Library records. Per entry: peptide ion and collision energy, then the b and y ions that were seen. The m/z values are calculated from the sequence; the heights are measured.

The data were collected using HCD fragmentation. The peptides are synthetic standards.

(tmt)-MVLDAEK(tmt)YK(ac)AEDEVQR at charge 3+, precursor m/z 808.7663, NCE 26
175.12 480 y1
303.18 60 y2
361.21 380 b1
402.25 350 y3
460.28 250 b2
531.29 909 y4
573.36 110 b3
623.37 290 b7++
646.32 180 y5
688.39 869 b4
704.90 180 b8++
759.43 50 b5
768.91 360 y10++
775.36 60 y6
789.95 410 b9++
825.47 180 b10++
833.44 60 y11++
846.40 160 y7
868.95 999 y12++
888.47 120 b6
889.99 180 b11++
926.47 90 y13++
947.51 569 b12++
983.01 100 y14++
1012.03 230 b13++
1016.50 70 y8
1032.54 140 y15++
1061.56 110 b14++
1125.59 120 b15++
1179.56 70 y9

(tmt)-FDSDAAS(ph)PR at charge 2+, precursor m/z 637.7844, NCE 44
175.12 999 y1
272.17 969 y2
377.24 120 b1
492.27 420 b2
579.30 120 b3
694.32 959 b4
765.36 290 b5

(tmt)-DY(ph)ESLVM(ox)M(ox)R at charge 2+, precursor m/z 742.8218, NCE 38
175.12 999 y1
322.15 100 y2
345.20 589 b1
469.19 50 y3
568.26 40 y4
588.23 170 b2
717.27 450 b3
804.30 529 b4
917.39 839 b5
1016.45 889 b6
1163.49 70 b7

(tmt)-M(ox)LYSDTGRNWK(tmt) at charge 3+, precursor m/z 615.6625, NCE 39
376.28 190 y1
377.21 30 b1
445.26 70 y5++
490.29 20 b2
495.79 999 y6++
553.30 70 y7++
562.36 90 y2
596.82 30 y8++
653.35 10 b3
676.40 100 y3
678.35 40 y9++
734.89 50 y10++
855.41 20 b5